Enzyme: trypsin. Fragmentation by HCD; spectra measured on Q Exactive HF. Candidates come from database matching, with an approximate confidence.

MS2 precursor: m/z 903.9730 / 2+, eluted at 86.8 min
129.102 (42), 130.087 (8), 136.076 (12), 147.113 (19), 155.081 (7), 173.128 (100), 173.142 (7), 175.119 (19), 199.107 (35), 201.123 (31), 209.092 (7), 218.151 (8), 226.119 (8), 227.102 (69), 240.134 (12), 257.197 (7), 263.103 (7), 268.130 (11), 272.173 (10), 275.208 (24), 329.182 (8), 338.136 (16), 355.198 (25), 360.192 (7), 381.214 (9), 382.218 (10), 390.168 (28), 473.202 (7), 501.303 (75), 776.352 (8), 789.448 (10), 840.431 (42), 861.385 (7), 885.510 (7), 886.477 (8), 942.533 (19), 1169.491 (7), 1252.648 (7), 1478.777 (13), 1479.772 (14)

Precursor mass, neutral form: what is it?
1805.931 Da, calculated as (m/z − 1.00728) × 2.

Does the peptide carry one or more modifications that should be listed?
None to report.

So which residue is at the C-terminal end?
The residue is lysine (K).

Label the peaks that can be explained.
129.102,y1-H2O
130.087,y1-NH3
136.076,imm(Y)
147.113,y1
155.081,internal-GP
173.128,a2
199.107,internal-PE-CO
201.123,b2
209.092,internal-PE-H2O
226.119,internal-QP
227.102,internal-PE
257.197,y2-H2O
275.208,y2
329.182,b3
355.198,internal-PEK
390.168,internal-PEY
501.303,y4
885.510,y8
942.533,y9
1252.648,y11

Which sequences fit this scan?
SIQPEYFGPSTVPEKK
Est. probability: 99%

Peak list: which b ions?
b2 and b3.